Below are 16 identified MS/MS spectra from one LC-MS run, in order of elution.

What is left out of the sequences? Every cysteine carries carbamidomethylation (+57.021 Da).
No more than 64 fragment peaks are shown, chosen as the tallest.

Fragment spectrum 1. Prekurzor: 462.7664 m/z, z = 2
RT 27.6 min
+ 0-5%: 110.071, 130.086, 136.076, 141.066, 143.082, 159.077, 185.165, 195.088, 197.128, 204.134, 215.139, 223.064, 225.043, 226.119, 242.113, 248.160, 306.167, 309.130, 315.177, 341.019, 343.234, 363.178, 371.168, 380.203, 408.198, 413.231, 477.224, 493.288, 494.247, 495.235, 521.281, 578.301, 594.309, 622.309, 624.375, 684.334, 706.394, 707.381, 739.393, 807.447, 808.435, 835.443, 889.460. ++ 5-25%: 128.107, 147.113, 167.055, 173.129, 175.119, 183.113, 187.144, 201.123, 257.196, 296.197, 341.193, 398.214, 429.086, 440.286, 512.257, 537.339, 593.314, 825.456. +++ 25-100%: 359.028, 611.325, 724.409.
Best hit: VTLVNGHGK
Est. probability: 0.99
Error: -0.7 ppm
Peak annotations: 110.071 -> imm(H), 130.086 -> y1-NH3, 147.113 -> y1, 173.129 -> a2, 183.113 -> b2-H2O, 187.144 -> int(TL-CO), 195.088 -> int(GH), 197.128 -> int(TL-H2O), 201.123 -> b2, 204.134 -> y2, 215.139 -> int(TL), 296.197 -> b3-H2O, 306.167 -> y6 2+, 309.130 -> int(NGH), 341.193 -> y3, 380.203 -> y4-H2O, 398.214 -> y4, 408.198 -> int(VNGH), 413.231 -> y8 2+, 495.235 -> y5-NH3, 512.257 -> y5, 611.325 -> y6, 707.381 -> y7-NH3, 724.409 -> y7, 807.447 -> y8-H2O, 808.435 -> y8-NH3, 825.456 -> y8

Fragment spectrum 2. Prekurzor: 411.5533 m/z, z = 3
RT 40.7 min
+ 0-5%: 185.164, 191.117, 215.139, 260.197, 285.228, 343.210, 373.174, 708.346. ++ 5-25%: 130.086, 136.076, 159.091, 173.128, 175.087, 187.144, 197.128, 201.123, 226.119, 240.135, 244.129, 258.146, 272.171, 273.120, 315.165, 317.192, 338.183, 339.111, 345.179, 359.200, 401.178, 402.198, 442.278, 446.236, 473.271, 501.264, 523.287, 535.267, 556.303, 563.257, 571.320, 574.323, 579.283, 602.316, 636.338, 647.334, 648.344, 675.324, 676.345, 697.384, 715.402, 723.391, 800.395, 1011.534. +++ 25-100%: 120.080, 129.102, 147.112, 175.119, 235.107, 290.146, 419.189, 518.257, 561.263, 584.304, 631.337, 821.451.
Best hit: KESGVTIVEDR
Est. probability: 0.99
Error: -2.2 ppm
Peak annotations: 173.128 -> int(VT-CO), 175.119 -> y1, 187.144 -> int(TI-CO), 197.128 -> int(TI-H2O), 201.123 -> int(VT), 215.139 -> int(TI), 226.119 -> int(SGV-H2O), 240.135 -> b2-H2O, 244.129 -> int(SGV), 258.146 -> b2, 273.120 -> y2-NH3, 290.146 -> y2, 345.179 -> b3, 373.174 -> int(ESGV), 401.178 -> y3-H2O, 402.198 -> b4, 419.189 -> y3, 473.271 -> a5, 501.264 -> b5, 518.257 -> y4, 574.323 -> a6, 584.304 -> b6-H2O, 602.316 -> b6, 631.337 -> y5, 697.384 -> b7-H2O, 715.402 -> b7

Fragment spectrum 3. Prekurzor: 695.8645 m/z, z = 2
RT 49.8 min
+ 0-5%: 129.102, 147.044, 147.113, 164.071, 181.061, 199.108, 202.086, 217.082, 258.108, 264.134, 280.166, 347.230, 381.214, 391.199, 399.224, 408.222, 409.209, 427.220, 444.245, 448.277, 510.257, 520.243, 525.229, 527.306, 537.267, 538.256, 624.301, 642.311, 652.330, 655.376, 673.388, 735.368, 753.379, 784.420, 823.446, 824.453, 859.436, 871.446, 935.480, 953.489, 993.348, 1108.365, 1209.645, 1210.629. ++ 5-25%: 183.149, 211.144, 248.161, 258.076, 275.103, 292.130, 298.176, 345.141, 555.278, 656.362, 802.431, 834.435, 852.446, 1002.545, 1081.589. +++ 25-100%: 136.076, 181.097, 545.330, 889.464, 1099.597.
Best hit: YQPISEQPTVTK
Est. probability: 0.99
Error: +0.3 ppm
Peak annotations: 129.102 -> y1-H2O, 136.076 -> imm(Y), 147.113 -> y1, 181.097 -> int(PT-H2O), 183.149 -> int(PI-CO), 199.108 -> int(PT), 211.144 -> int(PI), 217.082 -> int(SE), 248.161 -> y2, 258.108 -> int(EQ), 264.134 -> a2, 275.103 -> b2-NH3, 280.166 -> int(PIS-H2O), 292.130 -> b2, 298.176 -> int(PIS), 345.141 -> int(SEQ), 347.230 -> y3, 399.224 -> int(PTVT), 427.220 -> int(PISE), 448.277 -> y4, 545.330 -> y5, 555.278 -> int(PISEQ), 652.330 -> int(PISEQP), 655.376 -> y6-H2O, 656.362 -> y6-NH3, 673.388 -> y6, 784.420 -> y7-H2O, 802.431 -> y7, 871.446 -> y8-H2O, 889.464 -> y8, 1002.545 -> y9, 1081.589 -> y10-H2O, 1099.597 -> y10, 1209.645 -> y11-H2O, 1210.629 -> y11-NH3

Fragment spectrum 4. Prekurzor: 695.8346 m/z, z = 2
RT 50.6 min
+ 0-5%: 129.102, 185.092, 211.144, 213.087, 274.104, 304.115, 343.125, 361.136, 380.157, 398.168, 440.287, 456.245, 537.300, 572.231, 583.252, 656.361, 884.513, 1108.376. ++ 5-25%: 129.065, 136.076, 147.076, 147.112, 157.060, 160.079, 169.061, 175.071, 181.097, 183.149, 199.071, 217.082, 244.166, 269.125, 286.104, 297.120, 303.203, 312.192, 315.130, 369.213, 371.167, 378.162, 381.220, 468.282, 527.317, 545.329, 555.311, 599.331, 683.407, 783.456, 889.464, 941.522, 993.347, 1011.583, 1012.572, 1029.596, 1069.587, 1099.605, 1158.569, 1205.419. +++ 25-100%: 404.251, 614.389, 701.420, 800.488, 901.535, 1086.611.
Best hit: MTGCGTAIAFHPK
Est. probability: 0.90
Error: +0.9 ppm
Peak annotations: 129.102 -> y1-H2O, 147.112 -> y1, 244.166 -> y2, 381.220 -> y3, 599.331 -> y5, 783.456 -> y7, 884.513 -> y8, 941.522 -> y9, 1158.569 -> y11
Looks chimeric with: SSEGQTVSPITGVK (2+, m/z 695.37): 175.071 -> b2, 303.203 -> y3, 304.115 -> b3, 361.136 -> b4, 404.251 -> y4, 614.389 -> y6, 701.420 -> y7, 800.488 -> y8, 901.535 -> y9, 1029.596 -> y10, 1086.611 -> y11

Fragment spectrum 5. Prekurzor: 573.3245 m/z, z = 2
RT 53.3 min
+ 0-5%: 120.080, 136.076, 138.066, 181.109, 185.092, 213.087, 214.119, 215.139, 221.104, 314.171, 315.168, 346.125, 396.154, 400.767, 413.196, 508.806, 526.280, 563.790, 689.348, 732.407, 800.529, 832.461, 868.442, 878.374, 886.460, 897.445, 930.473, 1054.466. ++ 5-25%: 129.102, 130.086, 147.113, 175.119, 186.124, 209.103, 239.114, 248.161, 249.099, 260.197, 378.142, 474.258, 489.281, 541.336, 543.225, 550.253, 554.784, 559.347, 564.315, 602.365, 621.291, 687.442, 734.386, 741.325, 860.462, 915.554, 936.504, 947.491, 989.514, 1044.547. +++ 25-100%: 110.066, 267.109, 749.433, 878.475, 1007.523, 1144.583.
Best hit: ETDLKGELLK
Est. probability: 0.90
Error: +0.4 ppm
Peak annotations: 129.102 -> y1-H2O, 130.086 -> y1-NH3, 147.113 -> y1, 213.087 -> b2-H2O, 260.197 -> y2, 346.125 -> b3, 400.767 -> y7 2+, 508.806 -> y9 2+, 541.336 -> y5-H2O, 559.347 -> y5, 564.315 -> parent-H2O 2+, 687.442 -> y6, 800.529 -> y7, 868.442 -> b8-H2O, 886.460 -> b8, 915.554 -> y8
Looks chimeric with: HEEFISNIR (2+, m/z 572.79): 175.119 -> y1, 267.109 -> b2, 396.154 -> b3, 489.281 -> y4, 543.225 -> b4, 602.365 -> y5, 749.433 -> y6, 878.475 -> y7, 1007.523 -> y8

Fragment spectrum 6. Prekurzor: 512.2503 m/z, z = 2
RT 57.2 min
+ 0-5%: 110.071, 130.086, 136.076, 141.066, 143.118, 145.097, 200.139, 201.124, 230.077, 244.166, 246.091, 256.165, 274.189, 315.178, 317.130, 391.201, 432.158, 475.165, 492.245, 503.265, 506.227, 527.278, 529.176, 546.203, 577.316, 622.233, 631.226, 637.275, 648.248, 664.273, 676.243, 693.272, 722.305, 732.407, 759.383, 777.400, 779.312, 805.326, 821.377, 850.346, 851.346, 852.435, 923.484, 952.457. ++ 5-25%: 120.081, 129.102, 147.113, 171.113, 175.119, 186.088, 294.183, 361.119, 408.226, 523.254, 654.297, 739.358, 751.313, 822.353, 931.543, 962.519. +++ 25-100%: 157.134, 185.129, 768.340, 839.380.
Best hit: ALANMDNFK
Est. probability: 0.99
Error: +0.5 ppm
Peak annotations: 120.081 -> imm(F), 129.102 -> y1-H2O, 130.086 -> y1-NH3, 147.113 -> y1, 157.134 -> a2, 185.129 -> b2, 186.088 -> int(AN), 230.077 -> int(DN), 246.091 -> int(NM), 256.165 -> b3, 294.183 -> y2, 317.130 -> int(ANM), 361.119 -> int(NMD), 391.201 -> y3-NH3, 408.226 -> y3, 432.158 -> int(ANMD), 475.165 -> int(NMDN), 506.227 -> y4-NH3, 523.254 -> y4, 637.275 -> y5-NH3, 654.297 -> y5, 751.313 -> y6-NH3, 768.340 -> y6, 821.377 -> y7-H2O, 822.353 -> y7-NH3, 839.380 -> y7, 952.457 -> y8

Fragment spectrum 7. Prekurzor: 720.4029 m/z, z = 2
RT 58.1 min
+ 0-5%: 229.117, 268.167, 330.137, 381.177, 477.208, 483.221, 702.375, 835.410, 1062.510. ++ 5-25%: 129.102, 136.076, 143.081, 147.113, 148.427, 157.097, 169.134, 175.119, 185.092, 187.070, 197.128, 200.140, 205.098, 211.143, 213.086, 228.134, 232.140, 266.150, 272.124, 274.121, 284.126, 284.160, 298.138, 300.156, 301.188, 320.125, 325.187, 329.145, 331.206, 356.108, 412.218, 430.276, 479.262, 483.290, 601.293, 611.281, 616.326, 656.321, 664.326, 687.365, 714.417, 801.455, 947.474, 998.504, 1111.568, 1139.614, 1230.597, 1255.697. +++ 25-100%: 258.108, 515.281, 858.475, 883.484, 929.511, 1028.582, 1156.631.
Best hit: SPVQVAGSNAVVVGR
Est. probability: 0.99
Error: +1.4 ppm
Peak annotations: 157.097 -> a2, 169.134 -> int(PV-CO), 175.119 -> y1, 185.092 -> b2, 197.128 -> int(PV), 200.140 -> int(VQ-CO), 228.134 -> int(VQ), 232.140 -> y2, 266.150 -> b3-H2O, 284.160 -> b3, 325.187 -> int(PVQ), 330.137 -> int(AGSN), 331.206 -> y3, 412.218 -> b4, 430.276 -> y4, 714.417 -> y7, 801.455 -> y8, 858.475 -> y9, 929.511 -> y10, 1028.582 -> y11, 1139.614 -> y12-NH3, 1156.631 -> y12, 1255.697 -> y13
Looks chimeric with: AADAIDPVATPEAAK (2+, m/z 720.37): 143.081 -> b2, 147.113 -> y1, 258.108 -> b3, 329.145 -> b4, 515.281 -> y5, 616.326 -> y6, 687.365 -> y7, 883.484 -> y9

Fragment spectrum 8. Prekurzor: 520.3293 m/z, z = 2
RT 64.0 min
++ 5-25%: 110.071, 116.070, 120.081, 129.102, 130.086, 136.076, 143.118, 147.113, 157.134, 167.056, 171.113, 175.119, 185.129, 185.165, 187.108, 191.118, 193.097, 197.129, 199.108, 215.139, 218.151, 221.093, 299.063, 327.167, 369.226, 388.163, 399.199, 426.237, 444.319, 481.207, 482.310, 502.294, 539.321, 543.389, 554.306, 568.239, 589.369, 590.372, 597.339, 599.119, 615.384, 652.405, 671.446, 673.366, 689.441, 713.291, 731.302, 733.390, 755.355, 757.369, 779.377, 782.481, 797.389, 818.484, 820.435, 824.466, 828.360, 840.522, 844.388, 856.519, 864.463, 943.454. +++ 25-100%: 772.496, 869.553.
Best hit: AVPTQVLLAK
Est. probability: 0.99
Error: +0.3 ppm
Peak annotations: 129.102 -> y1-H2O, 130.086 -> y1-NH3, 143.118 -> a2, 147.113 -> y1, 171.113 -> b2, 218.151 -> y2, 327.167 -> int(PTQ), 426.237 -> int(VPTQ), 444.319 -> y4, 539.321 -> int(PTQVL), 543.389 -> y5, 652.405 -> int(PTQVLL), 671.446 -> y6, 772.496 -> y7, 869.553 -> y8

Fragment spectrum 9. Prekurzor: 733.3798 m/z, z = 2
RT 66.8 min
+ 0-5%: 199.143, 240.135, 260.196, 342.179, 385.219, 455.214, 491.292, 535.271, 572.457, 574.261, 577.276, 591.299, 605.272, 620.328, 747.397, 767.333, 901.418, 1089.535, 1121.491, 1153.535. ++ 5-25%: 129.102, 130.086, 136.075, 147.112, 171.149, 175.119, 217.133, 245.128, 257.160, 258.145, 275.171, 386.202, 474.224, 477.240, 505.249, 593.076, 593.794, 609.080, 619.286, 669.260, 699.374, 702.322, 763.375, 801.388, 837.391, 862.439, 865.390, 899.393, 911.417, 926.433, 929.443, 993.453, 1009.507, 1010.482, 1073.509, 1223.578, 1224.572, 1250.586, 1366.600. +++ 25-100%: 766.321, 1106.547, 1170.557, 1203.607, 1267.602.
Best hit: VVPPFYNM[+15.9949]VQQK
Est. probability: 0.99
Error: +1.0 ppm
Peak annotations: 129.102 -> y1-H2O, 130.086 -> y1-NH3, 136.075 -> imm(Y), 147.112 -> y1, 171.149 -> a2, 199.143 -> b2, 257.160 -> y2-H2O, 258.145 -> y2-NH3, 275.171 -> y2, 342.179 -> int(PPF), 385.219 -> y3-H2O, 386.202 -> y3-NH3, 455.214 -> y7-NH3 2+, 619.286 -> int(PPFYN), 699.374 -> y6-CH4SO, 763.375 -> y6, 766.321 -> int(PPFYNM[+15.9949]), 862.439 -> y7-CH4SO, 926.433 -> y7, 1009.507 -> y8-CH4SO, 1073.509 -> y8, 1153.535 -> y9-NH3, 1170.557 -> y9, 1203.607 -> y10-CH4SO, 1250.586 -> y10-NH3, 1267.602 -> y10

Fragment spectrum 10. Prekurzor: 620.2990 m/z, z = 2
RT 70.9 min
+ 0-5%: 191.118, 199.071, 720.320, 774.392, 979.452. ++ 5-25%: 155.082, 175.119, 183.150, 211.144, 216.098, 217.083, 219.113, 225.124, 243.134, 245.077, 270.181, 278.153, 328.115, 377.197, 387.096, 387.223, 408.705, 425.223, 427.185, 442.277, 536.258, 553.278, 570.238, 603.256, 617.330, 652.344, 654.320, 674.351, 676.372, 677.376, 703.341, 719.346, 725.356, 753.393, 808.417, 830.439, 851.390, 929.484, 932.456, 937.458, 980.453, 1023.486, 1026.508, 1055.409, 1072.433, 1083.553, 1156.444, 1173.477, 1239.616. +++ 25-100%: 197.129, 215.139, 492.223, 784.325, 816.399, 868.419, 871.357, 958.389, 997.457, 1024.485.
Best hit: EIEDTVQFMK
Est. probability: 0.99
Error: -1.5 ppm
Peak annotations: 215.139 -> a2, 225.124 -> b2-H2O, 243.134 -> b2, 278.153 -> y2, 377.197 -> y6 2+, 425.223 -> y3, 536.258 -> y4-NH3, 553.278 -> y4, 570.238 -> b5-H2O, 652.344 -> y5, 753.393 -> y6, 851.390 -> y7-NH3, 868.419 -> y7, 979.452 -> y8-H2O, 980.453 -> y8-NH3, 997.457 -> y8
Looks chimeric with: VGLIGSCTNSSYEDMAR (3+, m/z 620.61): 175.119 -> y1, 270.181 -> b3, 492.223 -> y4, 784.325 -> y6, 871.357 -> y7, 958.389 -> y8, 1072.433 -> y9, 1173.477 -> y10

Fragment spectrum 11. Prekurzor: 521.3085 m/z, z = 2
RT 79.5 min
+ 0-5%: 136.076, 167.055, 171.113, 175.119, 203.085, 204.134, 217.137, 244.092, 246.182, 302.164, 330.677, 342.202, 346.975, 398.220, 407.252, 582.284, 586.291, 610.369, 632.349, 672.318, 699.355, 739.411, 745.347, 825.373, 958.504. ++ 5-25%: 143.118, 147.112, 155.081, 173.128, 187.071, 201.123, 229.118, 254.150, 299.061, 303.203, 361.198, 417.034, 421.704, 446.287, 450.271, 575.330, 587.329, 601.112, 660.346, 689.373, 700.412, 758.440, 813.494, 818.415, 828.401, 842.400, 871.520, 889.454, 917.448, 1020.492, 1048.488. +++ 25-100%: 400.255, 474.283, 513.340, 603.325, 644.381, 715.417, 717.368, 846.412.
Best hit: DLILHFVGK
Est. probability: 0.99
Error: +0.6 ppm
Peak annotations: 147.112 -> y1, 201.123 -> a2, 204.134 -> y2, 229.118 -> b2, 303.203 -> y3, 342.202 -> b3, 407.252 -> y7 2+, 450.271 -> y4, 587.329 -> y5, 700.412 -> y6, 739.411 -> b6, 813.494 -> y7
Looks chimeric with: RFGLEGGEAMIPGVK (3+, m/z 520.94): 246.182 -> y2, 361.198 -> b3, 400.255 -> y4, 474.283 -> b4, 513.340 -> y5, 603.325 -> b5, 644.381 -> y6, 660.346 -> b6, 715.417 -> y7, 717.368 -> b7, 846.412 -> b8, 917.448 -> b9, 958.504 -> y10, 1048.488 -> b10

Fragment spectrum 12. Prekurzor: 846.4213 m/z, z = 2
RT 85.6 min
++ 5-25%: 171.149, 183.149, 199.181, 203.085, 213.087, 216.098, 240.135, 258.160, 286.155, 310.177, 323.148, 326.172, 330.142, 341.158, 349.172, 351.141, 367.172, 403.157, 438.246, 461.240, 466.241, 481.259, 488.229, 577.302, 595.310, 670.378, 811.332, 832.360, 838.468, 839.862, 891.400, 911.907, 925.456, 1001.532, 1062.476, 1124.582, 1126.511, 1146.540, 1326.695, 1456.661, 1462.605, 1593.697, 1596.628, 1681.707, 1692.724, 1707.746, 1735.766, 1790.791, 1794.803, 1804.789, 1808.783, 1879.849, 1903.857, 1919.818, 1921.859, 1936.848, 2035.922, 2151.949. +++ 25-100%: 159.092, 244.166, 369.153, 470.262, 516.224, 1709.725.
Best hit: AMYPDLYPAPDTIPK
Est. probability: 0.90
Error: +0.2 ppm
Peak annotations: 203.085 -> b2, 244.166 -> y2, 670.378 -> y6, 838.468 -> y8, 1001.532 -> y9, 1326.695 -> y12

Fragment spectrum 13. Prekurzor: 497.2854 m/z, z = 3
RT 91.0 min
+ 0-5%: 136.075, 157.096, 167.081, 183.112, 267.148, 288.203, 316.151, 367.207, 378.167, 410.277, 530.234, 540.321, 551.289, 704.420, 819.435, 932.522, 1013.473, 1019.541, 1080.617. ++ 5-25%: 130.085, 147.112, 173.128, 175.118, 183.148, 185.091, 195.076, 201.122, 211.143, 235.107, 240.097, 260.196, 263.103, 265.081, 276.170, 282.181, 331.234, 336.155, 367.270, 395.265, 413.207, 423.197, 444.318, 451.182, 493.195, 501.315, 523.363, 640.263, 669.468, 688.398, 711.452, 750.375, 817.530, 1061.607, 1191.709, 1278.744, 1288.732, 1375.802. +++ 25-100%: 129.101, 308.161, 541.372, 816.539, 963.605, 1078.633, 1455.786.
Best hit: NPSIDFFKPLALK
Est. probability: 0.99
Error: +0.2 ppm
Peak annotations: 129.101 -> y1-H2O, 130.085 -> y1-NH3, 147.112 -> y1, 157.096 -> int(PS-CO), 167.081 -> int(PS-H2O), 173.128 -> int(SI-CO), 183.112 -> int(SI-H2O), 183.148 -> int(PL-CO), 185.091 -> int(PS), 195.076 -> b2-NH3, 201.122 -> int(SI), 211.143 -> int(PL), 235.107 -> int(DF-CO), 260.196 -> y2, 263.103 -> int(DF), 276.170 -> int(FK), 282.181 -> int(PLA), 316.151 -> int(SID), 331.234 -> y3, 395.265 -> int(PLAL), 410.277 -> int(KPLA), 444.318 -> y4, 541.372 -> y5, 669.468 -> y6, 688.398 -> y12 2+, 816.539 -> y7, 963.605 -> y8, 1061.607 -> y9-NH3, 1078.633 -> y9, 1191.709 -> y10, 1278.744 -> y11, 1375.802 -> y12

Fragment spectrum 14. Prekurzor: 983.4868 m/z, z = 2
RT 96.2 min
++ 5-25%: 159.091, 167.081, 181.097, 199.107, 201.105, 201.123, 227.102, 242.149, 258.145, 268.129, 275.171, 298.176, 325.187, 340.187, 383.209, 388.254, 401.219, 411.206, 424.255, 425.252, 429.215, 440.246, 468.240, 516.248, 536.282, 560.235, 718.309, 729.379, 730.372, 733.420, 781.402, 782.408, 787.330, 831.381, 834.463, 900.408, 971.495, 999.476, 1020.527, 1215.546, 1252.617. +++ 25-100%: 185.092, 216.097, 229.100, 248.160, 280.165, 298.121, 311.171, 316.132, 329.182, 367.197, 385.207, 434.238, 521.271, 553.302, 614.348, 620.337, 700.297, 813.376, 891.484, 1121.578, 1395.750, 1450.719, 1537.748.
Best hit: MPSLSPTMTEGTIVSWTK
Est. probability: 0.99
Error: +0.2 ppm
Peak annotations: 159.091 -> imm(W), 167.081 -> int(PS-H2O), 181.097 -> int(PT-H2O), 185.092 -> int(PS), 199.107 -> int(PT), 201.105 -> a2, 201.123 -> int(SL), 229.100 -> b2, 248.160 -> y2, 280.165 -> int(PSL-H2O), 298.121 -> b3-H2O, 298.176 -> int(PSL), 316.132 -> b3, 385.207 -> int(PSLS), 401.219 -> a4, 411.206 -> b4-H2O, 429.215 -> b4, 434.238 -> y3, 516.248 -> b5, 521.271 -> y4, 560.235 -> int(PTMTE), 620.337 -> y5, 733.420 -> y6, 834.463 -> y7, 891.484 -> y8, 1020.527 -> y9, 1121.578 -> y10, 1252.617 -> y11, 1450.719 -> y13, 1537.748 -> y14

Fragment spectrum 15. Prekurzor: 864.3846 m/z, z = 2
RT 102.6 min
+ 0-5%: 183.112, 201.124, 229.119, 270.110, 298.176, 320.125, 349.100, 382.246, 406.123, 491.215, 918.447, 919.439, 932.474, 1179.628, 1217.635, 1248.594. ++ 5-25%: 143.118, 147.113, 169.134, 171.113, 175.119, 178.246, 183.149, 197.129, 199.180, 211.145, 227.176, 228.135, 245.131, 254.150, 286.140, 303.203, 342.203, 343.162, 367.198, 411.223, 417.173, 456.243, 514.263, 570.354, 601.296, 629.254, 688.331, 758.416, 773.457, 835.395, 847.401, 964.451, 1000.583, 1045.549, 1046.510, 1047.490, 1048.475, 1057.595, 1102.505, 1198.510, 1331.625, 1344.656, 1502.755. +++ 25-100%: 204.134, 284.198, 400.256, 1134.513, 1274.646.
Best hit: GDFPISM[+15.9949]EFSSFGYK
Est. probability: 0.90
Error: -0.1 ppm
Peak annotations: 147.113 -> y1, 320.125 -> b3, 367.198 -> y3, 417.173 -> b4, 514.263 -> y4, 601.296 -> y5, 688.331 -> y6, 835.395 -> y7, 964.451 -> y8, 1134.513 -> y10-CH4SO, 1198.510 -> y10
Looks chimeric with: ILDIGCGGGILTEALAR (2+, m/z 864.97): 175.119 -> y1, 227.176 -> b2, 342.203 -> b3, 773.457 -> y7, 1000.583 -> y10, 1057.595 -> y11, 1217.635 -> y12, 1274.646 -> y13, 1502.755 -> y15

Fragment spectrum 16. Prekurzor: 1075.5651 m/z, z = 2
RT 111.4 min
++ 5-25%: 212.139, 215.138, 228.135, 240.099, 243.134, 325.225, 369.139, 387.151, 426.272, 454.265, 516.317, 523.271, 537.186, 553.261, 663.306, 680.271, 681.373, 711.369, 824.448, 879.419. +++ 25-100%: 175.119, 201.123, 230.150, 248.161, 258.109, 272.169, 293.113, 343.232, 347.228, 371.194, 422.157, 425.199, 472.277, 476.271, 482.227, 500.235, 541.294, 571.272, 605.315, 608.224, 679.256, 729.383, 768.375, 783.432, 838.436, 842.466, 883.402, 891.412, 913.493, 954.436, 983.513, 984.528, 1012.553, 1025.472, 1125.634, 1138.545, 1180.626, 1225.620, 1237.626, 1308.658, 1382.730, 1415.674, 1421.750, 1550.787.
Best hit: TKIEQELAVIAADYEEVTK
Est. probability: 0.99
Error: +0.1 ppm
Peak annotations: 201.123 -> int(VT), 212.139 -> b2-H2O, 215.138 -> int(IE-CO), 230.150 -> b2, 240.099 -> int(EQ-H2O), 243.134 -> int(IE), 248.161 -> y2, 258.109 -> int(EQ), 293.113 -> int(YE), 325.225 -> b3-H2O, 343.232 -> b3, 347.228 -> y3, 369.139 -> int(EQE-H2O), 371.194 -> int(IEQ), 387.151 -> int(EQE), 422.157 -> int(YEE), 454.265 -> b4-H2O, 472.277 -> b4, 476.271 -> y4, 500.235 -> int(IEQE), 605.315 -> y5, 711.369 -> y13 2+, 729.383 -> b6, 768.375 -> y6, 824.448 -> b7-H2O, 842.466 -> b7, 883.402 -> y7, 913.493 -> b8, 954.436 -> y8, 1012.553 -> b9, 1025.472 -> y9, 1125.634 -> b10, 1138.545 -> y10, 1237.626 -> y11, 1308.658 -> y12, 1382.730 -> b13, 1421.750 -> y13, 1550.787 -> y14

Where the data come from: The study traces how sperm conjugation evolved across arthropods and uses comparative proteomics of spermatostyles (sperm conjugate structures) from true bugs to test for molecular convergence with beetles. Spermatostyles pooled from several males were prepared in two replicate samples per species, each split into four gel slices. Experimental condition: organism: Cuerna striata; material: spermatostyles (pooled from several males); extract: SDS-PAGE gel slice, in-gel tryptic digest; fraction: gel slice 2. Protein cleavage by trypsin. The measurements were made on Orbitrap Fusion Lumos.